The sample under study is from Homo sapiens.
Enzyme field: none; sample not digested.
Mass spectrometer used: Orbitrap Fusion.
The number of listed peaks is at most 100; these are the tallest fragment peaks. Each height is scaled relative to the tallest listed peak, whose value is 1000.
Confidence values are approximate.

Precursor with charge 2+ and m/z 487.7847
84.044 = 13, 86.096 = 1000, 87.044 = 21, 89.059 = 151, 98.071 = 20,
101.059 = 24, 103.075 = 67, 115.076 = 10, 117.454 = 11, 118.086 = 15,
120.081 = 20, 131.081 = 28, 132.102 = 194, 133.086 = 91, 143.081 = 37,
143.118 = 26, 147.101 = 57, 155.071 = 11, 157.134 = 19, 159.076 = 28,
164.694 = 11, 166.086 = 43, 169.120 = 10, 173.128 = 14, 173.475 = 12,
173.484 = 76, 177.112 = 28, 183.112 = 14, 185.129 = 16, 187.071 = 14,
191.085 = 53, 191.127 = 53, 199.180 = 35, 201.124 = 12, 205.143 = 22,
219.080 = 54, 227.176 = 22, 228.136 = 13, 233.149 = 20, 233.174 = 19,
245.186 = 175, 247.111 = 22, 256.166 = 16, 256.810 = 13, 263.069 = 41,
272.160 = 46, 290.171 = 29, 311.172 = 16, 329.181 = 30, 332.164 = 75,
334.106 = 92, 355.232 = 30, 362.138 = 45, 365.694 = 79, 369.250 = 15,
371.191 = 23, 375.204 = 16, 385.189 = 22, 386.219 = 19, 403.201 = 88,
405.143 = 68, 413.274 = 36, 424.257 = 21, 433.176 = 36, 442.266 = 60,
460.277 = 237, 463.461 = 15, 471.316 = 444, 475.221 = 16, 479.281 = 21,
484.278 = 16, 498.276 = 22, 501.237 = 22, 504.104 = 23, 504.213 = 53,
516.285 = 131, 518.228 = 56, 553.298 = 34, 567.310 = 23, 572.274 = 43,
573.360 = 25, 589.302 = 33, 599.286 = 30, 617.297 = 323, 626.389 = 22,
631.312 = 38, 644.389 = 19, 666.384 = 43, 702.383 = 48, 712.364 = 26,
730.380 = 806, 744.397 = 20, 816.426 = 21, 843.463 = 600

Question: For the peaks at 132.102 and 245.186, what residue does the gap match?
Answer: Delta = 113.084; match: leucine or isoleucine (L/I) (residue mass 113.084).

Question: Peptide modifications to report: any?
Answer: Yes, record oxidation on M2.

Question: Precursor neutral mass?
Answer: From (m/z − 1.00728) × 2 we get 973.555 Da.

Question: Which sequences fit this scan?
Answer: VM[+15.9949]DAALLLI
ID confidence: 98%

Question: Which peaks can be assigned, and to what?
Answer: 86.10 = immonium L/I, 132.10 = y1, 143.08 = AA internal, 157.13 = AL-CO internal, 159.08 = DA-CO internal, 183.11 = b2-CH4SO, 185.13 = AL internal, 187.07 = DA internal, 227.18 = y2-H2O, 245.19 = y2, 247.11 = b2, 256.17 = AAL internal, 263.07 = M[+15.9949]D internal, 334.11 = M[+15.9949]DA internal, 362.14 = b3, 369.25 = AALL internal, 371.19 = DAAL internal, 405.14 = M[+15.9949]DAA internal, 433.18 = b4, 504.21 = b5, 553.30 = b6-CH4SO, 589.30 = a6, 599.29 = b6-H2O, 617.30 = b6, 666.38 = b7-CH4SO, 702.38 = a7, 712.36 = b7-H2O, 730.38 = b7, 843.46 = b8

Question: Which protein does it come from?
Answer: Eukaryotic translation initiation factor 2 subunit 3B (EIF2S3B, Q2VIR3), residues 151 to 159 (not unique: other genes encoding it, 1).

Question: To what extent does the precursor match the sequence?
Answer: m/z (calc) = 487.7832; error = +3.1 ppm.

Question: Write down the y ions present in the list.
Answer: y1 and y2.